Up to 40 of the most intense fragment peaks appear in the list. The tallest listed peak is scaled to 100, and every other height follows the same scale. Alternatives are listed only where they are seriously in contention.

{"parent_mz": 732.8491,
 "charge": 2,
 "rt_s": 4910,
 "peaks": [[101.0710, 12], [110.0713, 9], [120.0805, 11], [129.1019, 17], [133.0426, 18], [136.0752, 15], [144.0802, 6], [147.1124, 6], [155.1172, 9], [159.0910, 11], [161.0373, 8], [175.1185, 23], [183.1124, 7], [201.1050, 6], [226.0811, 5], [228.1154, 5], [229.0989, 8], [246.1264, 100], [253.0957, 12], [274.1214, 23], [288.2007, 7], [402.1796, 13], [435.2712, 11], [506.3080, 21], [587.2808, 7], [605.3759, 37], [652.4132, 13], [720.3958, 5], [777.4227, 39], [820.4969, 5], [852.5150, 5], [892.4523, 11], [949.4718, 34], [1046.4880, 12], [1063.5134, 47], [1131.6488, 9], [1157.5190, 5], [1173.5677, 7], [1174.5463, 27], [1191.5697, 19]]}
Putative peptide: C[Carbamidomethyl]LQNGDGDVAFLR (0.99)
Modified residues: carbamidomethylation on C1
Chemical formula: C61H97N19O21S
Error: +0.6 ppm
Explained intensity: 75%
Cleavages seen: 11 of 12
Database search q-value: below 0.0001
Source protein: MFI2 (MEDL_31881, A0A8S3SAT8)
Protein's organism: Mytilus edulis
Precursor neutral mass: 1463.684 Da
Fragment ions: 175.1185 y(1), 288.2007 y(2), 435.2712 y(3), 506.3080 y(4), 605.3759 y(5), 720.3958 y(6), 777.4227 y(7), 892.4523 y(8), 949.4718 y(9), 1063.5134 y(10), 1191.5697 y(11), 274.1214 b(2), 402.1796 b(3), 1046.4880 y(10)-NH3, 1173.5677 y(11)-H2O, 1174.5463 y(11)-NH3, 587.2808 y(11)-H2O++, 133.0426 a(1), 246.1264 a(2), 101.0710 imm Q, 120.0805 imm F

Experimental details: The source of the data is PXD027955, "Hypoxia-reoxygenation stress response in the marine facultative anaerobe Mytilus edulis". Species of origin: Mytilus edulis. Sample details: material: digestive gland mitochondria; extract: phosphoprotein enrichment; treatment: normoxic control. The proteins underwent trypsin digestion. The instrument used was Q Exactive.